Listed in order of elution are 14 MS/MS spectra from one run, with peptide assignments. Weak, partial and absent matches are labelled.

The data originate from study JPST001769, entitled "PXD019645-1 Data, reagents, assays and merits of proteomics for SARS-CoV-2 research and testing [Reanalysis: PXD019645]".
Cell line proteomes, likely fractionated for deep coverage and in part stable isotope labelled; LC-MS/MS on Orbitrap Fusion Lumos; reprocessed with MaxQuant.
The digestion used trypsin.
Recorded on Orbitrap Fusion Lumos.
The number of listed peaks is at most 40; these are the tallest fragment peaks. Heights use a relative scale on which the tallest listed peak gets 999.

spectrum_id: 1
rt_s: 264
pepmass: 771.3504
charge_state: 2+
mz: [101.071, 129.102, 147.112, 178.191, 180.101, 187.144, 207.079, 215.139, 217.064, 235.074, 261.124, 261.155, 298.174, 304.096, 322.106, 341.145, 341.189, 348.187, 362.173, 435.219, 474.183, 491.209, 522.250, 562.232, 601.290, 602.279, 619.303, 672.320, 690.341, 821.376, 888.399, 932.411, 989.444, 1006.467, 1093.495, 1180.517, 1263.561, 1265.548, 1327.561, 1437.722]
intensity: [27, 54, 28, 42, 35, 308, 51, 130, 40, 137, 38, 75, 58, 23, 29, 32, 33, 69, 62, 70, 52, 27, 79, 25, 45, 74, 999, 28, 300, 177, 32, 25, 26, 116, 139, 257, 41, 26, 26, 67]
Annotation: 101.071 (Q immonium); 129.102 (y1-H2O); 147.112 (y1); 187.144 (a2); 207.079 (internal-M[Oxidation]S-CO); 215.139 (b2); 217.064 (internal-M[Oxidation]S-H2O); 235.074 (internal-M[Oxidation]S); 261.124 (internal-LM[Oxidation]); 261.155 (y2); 298.174 (b3-CH4SO); 304.096 (internal-M[Oxidation]SS-H2O); 322.106 (internal-M[Oxidation]SS); 348.187 (y3); 362.173 (b3); 435.219 (y4); 522.250 (y5); 601.290 (y6-H2O); 602.279 (y6-NH3); 619.303 (y6); 690.341 (y7); 821.376 (y8); 932.411 (y9-NH3); 989.444 (y10-NH3); 1006.467 (y10); 1093.495 (y11); 1180.517 (y12); 1263.561 (y13-CH4SO); 1327.561 (y13)
Proposed peptide: TLM[Oxidation]SSGQMAPSSSNK
Reliability: very strong
Calculated monoisotopic mass: 1540.6861 Da
Precursor error: +0.1 ppm

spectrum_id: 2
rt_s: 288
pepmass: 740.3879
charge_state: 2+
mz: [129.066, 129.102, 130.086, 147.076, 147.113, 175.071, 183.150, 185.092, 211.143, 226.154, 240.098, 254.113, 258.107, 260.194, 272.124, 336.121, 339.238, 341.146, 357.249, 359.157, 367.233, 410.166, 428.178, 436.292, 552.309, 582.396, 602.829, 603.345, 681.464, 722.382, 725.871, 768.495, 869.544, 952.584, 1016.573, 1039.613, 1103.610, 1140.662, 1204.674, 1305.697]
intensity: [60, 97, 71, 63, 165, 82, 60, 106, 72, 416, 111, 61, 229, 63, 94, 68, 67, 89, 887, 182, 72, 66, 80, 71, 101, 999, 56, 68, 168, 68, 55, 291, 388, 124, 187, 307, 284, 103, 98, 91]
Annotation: 129.102 (y1-H2O); 130.086 (y1-NH3); 147.076 (a2); 147.113 (y1); 175.071 (b2); 183.150 (internal-PL-CO); 211.143 (internal-PL); 226.154 (internal-PK); 258.107 (b3-H2O); 260.194 (y2); 336.121 (internal-TSM[Oxidation]); 339.238 (y3-H2O); 357.249 (y3); 359.157 (b4-H2O); 436.292 (internal-PKPL); 552.309 (y10++); 582.396 (y5); 602.829 (y11++); 681.464 (y6); 768.495 (y7); 869.544 (y8); 952.584 (y9-CH4SO); 1016.573 (y9); 1039.613 (y10-CH4SO); 1103.610 (y10); 1140.662 (y11-CH4SO); 1305.697 (y12)
Proposed peptide: SSTTSM[Oxidation]TSVPKPLK
Reliability: very strong
Calculated monoisotopic mass: 1478.7650 Da
Precursor error: -2.6 ppm

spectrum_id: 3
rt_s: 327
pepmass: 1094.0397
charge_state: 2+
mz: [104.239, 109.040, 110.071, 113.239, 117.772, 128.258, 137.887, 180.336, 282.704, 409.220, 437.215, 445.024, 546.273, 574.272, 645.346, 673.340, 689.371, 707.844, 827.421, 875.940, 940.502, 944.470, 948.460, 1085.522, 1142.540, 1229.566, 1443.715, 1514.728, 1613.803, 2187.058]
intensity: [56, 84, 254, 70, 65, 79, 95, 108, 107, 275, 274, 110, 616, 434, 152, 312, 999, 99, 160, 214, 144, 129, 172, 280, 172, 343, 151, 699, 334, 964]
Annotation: 110.071 (H immonium); 409.220 (a4); 437.215 (b4); 574.272 (b5); 645.346 (a6); 673.340 (b6); 827.421 (b8-H2O); 875.940 (y16++); 940.502 (b9-H2O); 944.470 (y17++); 948.460 (y8); 1085.522 (y9); 1142.540 (y10); 1229.566 (y11); 1443.715 (y13); 1514.728 (y14); 1613.803 (y15)
Proposed peptide: VAEHHVATLSGHSQEVC[Carbamidomethyl]GLR
Reliability: strong
Calculated monoisotopic mass: 2186.0651 Da
Precursor error: -0.1 ppm

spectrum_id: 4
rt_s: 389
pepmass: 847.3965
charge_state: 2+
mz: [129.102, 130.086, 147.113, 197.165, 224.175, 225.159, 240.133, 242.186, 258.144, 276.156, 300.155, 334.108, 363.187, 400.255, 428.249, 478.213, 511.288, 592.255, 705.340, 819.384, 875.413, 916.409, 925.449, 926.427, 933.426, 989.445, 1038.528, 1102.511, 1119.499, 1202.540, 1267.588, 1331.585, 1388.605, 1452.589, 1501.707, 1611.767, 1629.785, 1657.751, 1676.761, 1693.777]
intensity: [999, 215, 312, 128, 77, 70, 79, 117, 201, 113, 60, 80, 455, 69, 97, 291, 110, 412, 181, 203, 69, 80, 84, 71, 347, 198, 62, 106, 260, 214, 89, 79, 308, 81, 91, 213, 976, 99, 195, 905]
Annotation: 129.102 (y1-H2O); 130.086 (y1-NH3); 147.113 (y1); 224.175 (b2-H2O); 225.159 (b2-NH3); 242.186 (b2); 258.144 (y2-H2O); 276.156 (y2); 300.155 (internal-LGE); 334.108 (internal-GEM[Oxidation]); 363.187 (y3); 400.255 (a4); 428.249 (b4); 478.213 (y4); 511.288 (b5-CH4SO); 592.255 (y5); 705.340 (y6); 819.384 (y7); 875.413 (b7); 916.409 (y8-NH3); 925.449 (b8-CH4SO); 933.426 (y8); 989.445 (b8); 1038.528 (b9-CH4SO); 1119.499 (y9); 1202.540 (y10-CH4SO); 1331.585 (b11); 1388.605 (y12-CH4SO); 1452.589 (y12); 1693.777 (p)
Proposed peptide: KLGEM[Oxidation]WNNLNDSEK
Reliability: very strong
Calculated monoisotopic mass: 1692.7777 Da
Precursor error: +0.4 ppm

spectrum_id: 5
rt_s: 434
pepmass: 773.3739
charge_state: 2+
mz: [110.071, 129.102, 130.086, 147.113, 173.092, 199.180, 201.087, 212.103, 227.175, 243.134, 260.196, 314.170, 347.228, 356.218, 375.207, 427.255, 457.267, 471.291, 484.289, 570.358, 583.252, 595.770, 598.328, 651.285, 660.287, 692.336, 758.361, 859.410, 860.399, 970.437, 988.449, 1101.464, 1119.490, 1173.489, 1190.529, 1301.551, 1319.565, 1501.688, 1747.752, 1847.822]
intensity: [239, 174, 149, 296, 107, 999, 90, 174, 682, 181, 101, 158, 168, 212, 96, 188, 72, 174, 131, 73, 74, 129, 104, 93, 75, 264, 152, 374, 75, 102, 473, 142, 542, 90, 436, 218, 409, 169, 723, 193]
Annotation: 110.071 (H immonium); 129.102 (y1-H2O); 130.086 (y1-NH3); 147.113 (y1); 173.092 (internal-EA-CO); 199.180 (a2); 201.087 (internal-EA); 227.175 (b2); 243.134 (internal-LE); 260.196 (y2); 314.170 (internal-LEA); 347.228 (y3); 356.218 (b3); 427.255 (b4); 484.289 (y4); 595.770 (y10++); 598.328 (y5); 651.285 (y11-H2O++); 660.287 (y11++); 758.361 (y6); 859.410 (y7); 970.437 (y8-H2O); 988.449 (y8); 1119.490 (y9); 1173.489 (y10-NH3); 1190.529 (y10); 1301.551 (y11-H2O); 1319.565 (y11)
Proposed peptide: LLEAMETC[Carbamidomethyl]NHSLK
Reliability: very strong
Calculated monoisotopic mass: 1544.7327 Da
Precursor error: +0.4 ppm

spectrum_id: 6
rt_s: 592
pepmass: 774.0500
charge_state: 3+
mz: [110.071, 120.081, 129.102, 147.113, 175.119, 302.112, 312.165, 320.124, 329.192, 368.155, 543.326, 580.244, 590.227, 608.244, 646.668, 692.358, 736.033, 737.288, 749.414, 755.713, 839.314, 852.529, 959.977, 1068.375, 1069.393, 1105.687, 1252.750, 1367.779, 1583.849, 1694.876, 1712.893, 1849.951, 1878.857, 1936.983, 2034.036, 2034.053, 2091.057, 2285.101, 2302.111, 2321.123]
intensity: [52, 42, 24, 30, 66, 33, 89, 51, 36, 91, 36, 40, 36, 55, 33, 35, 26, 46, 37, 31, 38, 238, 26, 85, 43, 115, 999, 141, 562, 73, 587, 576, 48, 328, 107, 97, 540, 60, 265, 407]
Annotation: 110.071 (H immonium); 120.081 (F immonium); 175.119 (y1); 312.165 (y3-NH3); 329.192 (y3); 543.326 (y5); 580.244 (a7); 590.227 (b7-H2O); 608.244 (b7); 736.033 (y20+++); 737.288 (b8); 852.529 (y8); 1068.375 (b11); 1105.687 (y10); 1252.750 (y11); 1367.779 (y12); 1583.849 (y14); 1694.876 (y15-H2O); 1712.893 (y15); 1849.951 (y16); 1878.857 (b18); 1936.983 (y17); 2034.036 (y18); 2091.057 (y19)
Proposed peptide: GGDGPSHESEDFPRPLVTLPGR
Reliability: very strong
Calculated monoisotopic mass: 2319.1244 Da
Precursor error: +1.6 ppm

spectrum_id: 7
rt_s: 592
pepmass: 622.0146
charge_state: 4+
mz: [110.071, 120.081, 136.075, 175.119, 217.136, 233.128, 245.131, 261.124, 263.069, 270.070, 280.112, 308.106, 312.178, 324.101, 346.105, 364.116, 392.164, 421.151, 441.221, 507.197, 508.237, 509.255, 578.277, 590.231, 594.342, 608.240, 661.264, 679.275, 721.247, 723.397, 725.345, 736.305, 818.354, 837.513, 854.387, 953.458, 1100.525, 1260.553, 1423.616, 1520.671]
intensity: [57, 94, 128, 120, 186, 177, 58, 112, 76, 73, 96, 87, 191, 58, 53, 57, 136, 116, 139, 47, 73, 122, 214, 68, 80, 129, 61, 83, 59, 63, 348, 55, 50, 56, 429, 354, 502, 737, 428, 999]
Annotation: 110.071 (H immonium); 120.081 (F immonium); 136.075 (Y immonium); 175.119 (y1); 217.136 (internal-IM-CO); 233.128 (a2); 245.131 (internal-IM); 261.124 (b2); 280.112 (internal-C[Carbamidomethyl]F-CO); 308.106 (internal-C[Carbamidomethyl]F); 312.178 (y2); 324.101 (internal-YC[Carbamidomethyl]); 392.164 (b3); 421.151 (internal-PYC[Carbamidomethyl]); 441.221 (y3); 507.197 (b4); 578.277 (y4); 590.231 (b5-H2O); 608.240 (b5); 661.264 (b6-H2O); 679.275 (b6); 725.345 (y5); 736.305 (b7); 818.354 (y12++); 854.387 (y6); 953.458 (y7); 1100.525 (y8); 1260.553 (y9); 1423.616 (y10); 1520.671 (y11)
Proposed peptide: M[Oxidation]IMDTAGNDPYC[Carbamidomethyl]FVEFHEHR
Reliability: weak
Runners-up: MIM[Oxidation]DTAGNDPYC[Carbamidomethyl]FVEFHEHR (very weak)

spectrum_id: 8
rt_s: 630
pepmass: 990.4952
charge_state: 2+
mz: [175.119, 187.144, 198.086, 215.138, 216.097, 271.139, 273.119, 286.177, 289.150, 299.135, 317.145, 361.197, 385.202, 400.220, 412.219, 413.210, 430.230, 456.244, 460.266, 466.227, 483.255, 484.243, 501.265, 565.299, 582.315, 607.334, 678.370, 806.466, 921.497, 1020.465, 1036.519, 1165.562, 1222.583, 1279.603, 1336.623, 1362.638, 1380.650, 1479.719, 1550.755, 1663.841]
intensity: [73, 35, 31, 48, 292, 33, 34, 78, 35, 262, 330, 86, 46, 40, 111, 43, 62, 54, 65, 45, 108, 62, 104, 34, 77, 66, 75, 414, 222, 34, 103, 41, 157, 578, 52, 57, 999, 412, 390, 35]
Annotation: 175.119 (y1); 187.144 (internal-TL-CO); 198.086 (b2-H2O); 215.138 (internal-TL); 216.097 (b2); 286.177 (internal-TLA); 289.150 (a3); 299.135 (b3-H2O); 317.145 (b3); 361.197 (y2); 400.220 (internal-NTLA); 412.219 (b4-H2O); 430.230 (b4); 460.266 (y3); 483.255 (b5-H2O); 484.243 (b5-NH3); 501.265 (b5); 607.334 (y4); 678.370 (y5); 806.466 (y6); 921.497 (y7); 1036.519 (y8); 1165.562 (y9); 1222.583 (y10); 1279.603 (y11); 1362.638 (y12-H2O); 1380.650 (y12); 1479.719 (y13); 1550.755 (y14); 1663.841 (y15)
Proposed peptide: TNTLAVTGGEDDKAFVWR
Reliability: very strong
Calculated monoisotopic mass: 1978.9749 Da
Precursor error: +0.5 ppm

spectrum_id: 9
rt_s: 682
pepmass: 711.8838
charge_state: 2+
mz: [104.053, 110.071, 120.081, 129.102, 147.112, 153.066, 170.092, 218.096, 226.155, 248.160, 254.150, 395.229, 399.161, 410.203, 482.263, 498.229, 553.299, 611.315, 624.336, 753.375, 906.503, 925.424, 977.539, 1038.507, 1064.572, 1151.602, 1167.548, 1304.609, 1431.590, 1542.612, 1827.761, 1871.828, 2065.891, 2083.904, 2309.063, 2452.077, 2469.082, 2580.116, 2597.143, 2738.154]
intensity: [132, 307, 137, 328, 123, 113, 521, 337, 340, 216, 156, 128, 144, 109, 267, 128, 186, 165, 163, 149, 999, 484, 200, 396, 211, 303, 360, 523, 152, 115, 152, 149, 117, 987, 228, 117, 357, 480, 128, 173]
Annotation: 110.071 (H immonium); 254.150 (b3-H2O); 399.161 (y4); 498.229 (y5); 611.315 (y6); 906.503 (y9); 977.539 (y10); 1064.572 (y11); 1151.602 (y12)
Proposed peptide: ASLSSAPVVLVGDHA
Reliability: very strong
Calculated monoisotopic mass: 1421.7514 Da
Precursor error: +1.1 ppm

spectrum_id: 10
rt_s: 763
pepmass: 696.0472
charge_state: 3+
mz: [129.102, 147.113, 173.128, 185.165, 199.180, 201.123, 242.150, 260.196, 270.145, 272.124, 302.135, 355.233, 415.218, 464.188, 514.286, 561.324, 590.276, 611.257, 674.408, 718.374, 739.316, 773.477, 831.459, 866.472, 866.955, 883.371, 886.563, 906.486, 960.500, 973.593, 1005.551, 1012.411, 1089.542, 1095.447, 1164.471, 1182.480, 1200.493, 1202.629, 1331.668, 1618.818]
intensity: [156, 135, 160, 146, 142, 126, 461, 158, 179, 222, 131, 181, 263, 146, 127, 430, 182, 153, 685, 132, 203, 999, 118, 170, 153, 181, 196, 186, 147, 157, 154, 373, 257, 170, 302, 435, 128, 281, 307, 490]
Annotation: 129.102 (y1-H2O); 147.113 (y1); 242.150 (b3); 355.233 (b4); 590.276 (y5); 718.374 (y6); 831.459 (y7); 960.500 (y8); 1089.542 (y9); 1202.629 (y10); 1331.668 (y11); 1618.818 (y14)
Proposed peptide: GALLLSSIELEELKAENEK
Reliability: very strong
Calculated monoisotopic mass: 2085.1205 Da
Precursor error: -0.4 ppm
Further peaks fit a co-eluting peptide: DNPHFQSGETSIVISDVLK, 3+, precursor 696.02. Ions: 260.196 (y2); 464.188 (b4); 561.324 (y5); 611.257 (b5); 674.408 (y6); 739.316 (b6); 773.477 (y7); 883.371 (b8); 886.563 (y8); 973.593 (y9); 1012.411 (b9); 1200.493 (b11)

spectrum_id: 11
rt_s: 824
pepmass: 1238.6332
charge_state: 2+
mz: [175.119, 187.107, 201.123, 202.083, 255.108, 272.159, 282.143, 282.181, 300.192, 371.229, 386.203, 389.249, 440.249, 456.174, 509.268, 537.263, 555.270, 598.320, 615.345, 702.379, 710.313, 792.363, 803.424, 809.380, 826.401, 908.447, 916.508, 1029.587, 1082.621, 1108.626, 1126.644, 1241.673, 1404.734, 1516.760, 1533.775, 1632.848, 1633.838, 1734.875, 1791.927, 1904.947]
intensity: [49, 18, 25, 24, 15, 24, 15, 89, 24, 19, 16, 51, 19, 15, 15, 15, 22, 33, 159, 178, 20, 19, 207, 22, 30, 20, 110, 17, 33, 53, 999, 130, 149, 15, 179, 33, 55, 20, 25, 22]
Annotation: 175.119 (y1); 187.107 (b2); 201.123 (internal-SL); 202.083 (internal-NS); 272.159 (internal-SLA); 282.181 (b3-H2O); 300.192 (b3); 371.229 (b4); 386.203 (internal-SLAN); 389.249 (y3); 598.320 (y5-NH3); 615.345 (y5); 702.379 (y6); 803.424 (y7); 826.401 (b9-H2O); 916.508 (y8); 1029.587 (y9); 1108.626 (y10-H2O); 1126.644 (y10); 1241.673 (y11); 1404.734 (y12); 1516.760 (y13-NH3); 1533.775 (y13); 1632.848 (y14); 1633.838 (y14 isotope); 1904.947 (y17)
Proposed peptide: VSLANSNGTVEYDPLLTSPETLR
Reliability: very strong
Calculated monoisotopic mass: 2475.2493 Da
Precursor error: +1.0 ppm

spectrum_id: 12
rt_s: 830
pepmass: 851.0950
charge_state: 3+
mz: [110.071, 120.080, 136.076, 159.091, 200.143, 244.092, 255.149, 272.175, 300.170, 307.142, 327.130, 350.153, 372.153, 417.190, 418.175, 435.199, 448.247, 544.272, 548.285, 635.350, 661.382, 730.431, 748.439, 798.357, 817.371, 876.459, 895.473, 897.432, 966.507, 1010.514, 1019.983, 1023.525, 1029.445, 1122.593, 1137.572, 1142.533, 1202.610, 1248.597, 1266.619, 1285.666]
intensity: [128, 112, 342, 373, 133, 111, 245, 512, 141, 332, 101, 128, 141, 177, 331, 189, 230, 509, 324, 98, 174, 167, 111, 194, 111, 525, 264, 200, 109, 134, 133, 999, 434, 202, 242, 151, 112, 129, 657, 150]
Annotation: 110.071 (H immonium); 120.080 (F immonium); 136.076 (Y immonium); 244.092 (internal-NE); 307.142 (y2); 372.153 (internal-AGNE); 417.190 (y3-H2O); 418.175 (y3-NH3); 435.199 (y3); 448.247 (b8++); 548.285 (y4); 635.350 (b6); 661.382 (y5); 730.431 (b7-H2O); 748.439 (b7); 876.459 (y7); 895.473 (b8); 966.507 (b9); 1023.525 (b10); 1122.593 (y9); 1137.572 (b11); 1202.610 (b12-CH4SO); 1248.597 (b12-H2O); 1266.619 (b12); 1285.666 (y10)
Proposed peptide: TPLHVSIM[Oxidation]AGNEYVFSQLLQC[Carbamidomethyl]K
Reliability: very strong
Calculated monoisotopic mass: 2550.2611 Da
Precursor error: +0.8 ppm

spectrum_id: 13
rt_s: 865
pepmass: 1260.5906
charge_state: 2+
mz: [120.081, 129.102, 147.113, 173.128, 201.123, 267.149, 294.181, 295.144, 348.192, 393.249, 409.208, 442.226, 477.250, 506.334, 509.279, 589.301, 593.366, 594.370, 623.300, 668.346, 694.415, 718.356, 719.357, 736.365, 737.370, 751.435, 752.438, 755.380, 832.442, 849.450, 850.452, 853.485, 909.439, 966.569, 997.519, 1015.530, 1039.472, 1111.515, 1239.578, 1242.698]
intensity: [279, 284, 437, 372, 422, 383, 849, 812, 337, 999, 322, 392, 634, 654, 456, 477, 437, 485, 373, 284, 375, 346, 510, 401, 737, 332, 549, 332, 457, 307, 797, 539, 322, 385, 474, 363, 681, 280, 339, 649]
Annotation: 120.081 (F immonium); 129.102 (y1-H2O); 147.113 (y1); 173.128 (a2); 201.123 (b2); 294.181 (y2); 409.208 (y3); 442.226 (internal-AQIE); 623.300 (y5); 909.439 (b9); 1039.472 (y9); 1111.515 (b11); 1239.578 (b12)
Proposed peptide: TVLSANADHMAQIEGLMDDVDFK
Reliability: strong
Calculated monoisotopic mass: 2519.1672 Da
Precursor error: -0.2 ppm

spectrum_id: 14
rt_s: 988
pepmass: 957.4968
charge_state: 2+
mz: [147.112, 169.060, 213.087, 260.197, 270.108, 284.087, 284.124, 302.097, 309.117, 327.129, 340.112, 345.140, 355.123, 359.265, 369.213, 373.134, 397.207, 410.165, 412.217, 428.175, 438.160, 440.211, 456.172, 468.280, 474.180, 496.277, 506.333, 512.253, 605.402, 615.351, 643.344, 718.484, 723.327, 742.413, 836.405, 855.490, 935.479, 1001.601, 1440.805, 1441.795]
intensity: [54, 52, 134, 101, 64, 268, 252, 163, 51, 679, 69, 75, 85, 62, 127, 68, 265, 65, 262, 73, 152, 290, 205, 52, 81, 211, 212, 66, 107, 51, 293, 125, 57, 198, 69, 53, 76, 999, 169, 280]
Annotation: 147.112 (y1); 169.060 (b2-H2O); 213.087 (internal-PD); 260.197 (y2); 284.087 (b3-H2O); 284.124 (internal-PAD); 302.097 (b3); 327.129 (internal-PDN); 345.140 (a4); 355.123 (b4-H2O); 359.265 (y3); 373.134 (b4); 397.207 (internal-IPAD); 428.175 (internal-TPDN); 440.211 (internal-PDNI); 456.172 (b5-H2O); 474.180 (b5); 496.277 (internal-PADIV); 506.333 (y4); 605.402 (y5); 643.344 (internal-PADIVF); 718.484 (y6); 1001.601 (y9); 1440.805 (y13)
Proposed peptide: EGDATPDNIPADIVFVLK
Reliability: very strong
Calculated monoisotopic mass: 1912.9782 Da
Precursor error: +0.4 ppm